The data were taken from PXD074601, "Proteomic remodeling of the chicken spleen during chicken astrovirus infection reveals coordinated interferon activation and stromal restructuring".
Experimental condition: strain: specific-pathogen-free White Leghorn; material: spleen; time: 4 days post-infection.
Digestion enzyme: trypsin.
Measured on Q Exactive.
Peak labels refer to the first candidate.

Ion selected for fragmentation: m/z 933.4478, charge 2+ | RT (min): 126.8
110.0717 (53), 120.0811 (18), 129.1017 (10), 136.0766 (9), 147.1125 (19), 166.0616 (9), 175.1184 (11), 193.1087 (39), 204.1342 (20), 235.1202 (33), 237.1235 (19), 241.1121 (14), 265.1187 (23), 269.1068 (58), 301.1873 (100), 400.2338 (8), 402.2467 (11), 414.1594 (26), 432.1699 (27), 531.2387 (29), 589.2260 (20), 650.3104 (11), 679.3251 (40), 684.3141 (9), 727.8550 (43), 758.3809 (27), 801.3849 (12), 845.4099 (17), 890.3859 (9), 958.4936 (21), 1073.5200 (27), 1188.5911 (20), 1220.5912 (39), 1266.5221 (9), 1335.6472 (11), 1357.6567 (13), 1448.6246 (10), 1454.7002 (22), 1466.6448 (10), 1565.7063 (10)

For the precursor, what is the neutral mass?
Taking the proton mass 1.00728 off the m/z and then multiplying by 2 gives 1864.881 Da.

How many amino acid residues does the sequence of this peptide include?
16 residues long.

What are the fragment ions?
[(147.1125, "y1 +K"), (204.1342, "y2 +G"), (301.1873, "y3 +P"), (1188.5911, "y11"), (1335.6472, "y12 +F"), (269.1068, "b2 +HM"), (432.1699, "b3 +Y"), (531.2387, "b4 +V"), (890.3859, "b7 +FPD"), (1266.5221, "b10 +FND"), (1466.6448, "b12 +LS"), (1565.7063, "b13 +V"), (129.1017, "y1-H2O"), (958.4936, "y9-H2O"), (1073.5200, "y10-H2O"), (414.1594, "b3-H2O"), (1448.6246, "b12-H2O"), (241.1121, "a2"), (589.2260, "internal PDFND"), (110.0717, "H immonium"), (120.0811, "F immonium"), (136.0766, "Y immonium")]

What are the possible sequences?
HMYVFPDFNDLSVPGK (firm, 99%)